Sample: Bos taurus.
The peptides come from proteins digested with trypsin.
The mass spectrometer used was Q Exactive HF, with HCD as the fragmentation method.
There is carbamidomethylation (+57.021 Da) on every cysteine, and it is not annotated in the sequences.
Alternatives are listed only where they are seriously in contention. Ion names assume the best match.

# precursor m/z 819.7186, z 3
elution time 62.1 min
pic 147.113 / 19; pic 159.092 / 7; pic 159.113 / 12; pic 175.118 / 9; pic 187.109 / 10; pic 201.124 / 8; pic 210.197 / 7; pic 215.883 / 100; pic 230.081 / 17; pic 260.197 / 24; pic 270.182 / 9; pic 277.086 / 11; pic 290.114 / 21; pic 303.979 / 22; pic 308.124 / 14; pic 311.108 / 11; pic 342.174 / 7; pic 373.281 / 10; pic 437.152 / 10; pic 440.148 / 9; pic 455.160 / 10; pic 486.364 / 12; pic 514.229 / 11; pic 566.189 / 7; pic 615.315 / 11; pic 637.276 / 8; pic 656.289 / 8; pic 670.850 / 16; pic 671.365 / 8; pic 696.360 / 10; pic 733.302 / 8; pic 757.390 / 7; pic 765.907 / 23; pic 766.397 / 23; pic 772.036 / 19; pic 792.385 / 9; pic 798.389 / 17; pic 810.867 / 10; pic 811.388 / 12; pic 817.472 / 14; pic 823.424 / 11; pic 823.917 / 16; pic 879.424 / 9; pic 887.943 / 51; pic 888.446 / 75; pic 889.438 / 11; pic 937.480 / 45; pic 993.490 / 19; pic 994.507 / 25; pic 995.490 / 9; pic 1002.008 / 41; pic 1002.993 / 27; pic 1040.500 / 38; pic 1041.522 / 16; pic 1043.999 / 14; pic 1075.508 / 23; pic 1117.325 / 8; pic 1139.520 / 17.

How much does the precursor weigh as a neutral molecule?
2456.134 Da, which is the difference m/z − 1.00728 multiplied by 3.

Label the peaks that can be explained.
{"y1+": 147.113, "y2+": 260.197, "y3+": 373.281, "y4+": 486.364, "y7+": 817.472, "y13++": 765.907, "y14++": 823.424, "y15++": 887.943, "y16++": 937.480, "y17++": 1002.008, "y18++": 1075.508, "b3+": 308.124, "b4+": 455.160, "y13-NH3++": 757.390, "y15-NH3++": 879.424, "y17-NH3++": 993.490, "b3-H2O+": 290.114, "b4-H2O+": 437.152, "b5-H2O+": 566.189, "precursor-CH4SO+++": 798.389, "YM[+15.9949]E internal": 440.148, "y15++ M+1": 888.446}

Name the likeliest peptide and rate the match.
GSYM[+15.9949]EVEDNRSQVETDDLILK [0.99]

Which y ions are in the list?
y1, y2, y3, y4, y7, y13, y14, y15, y16, y17 and y18.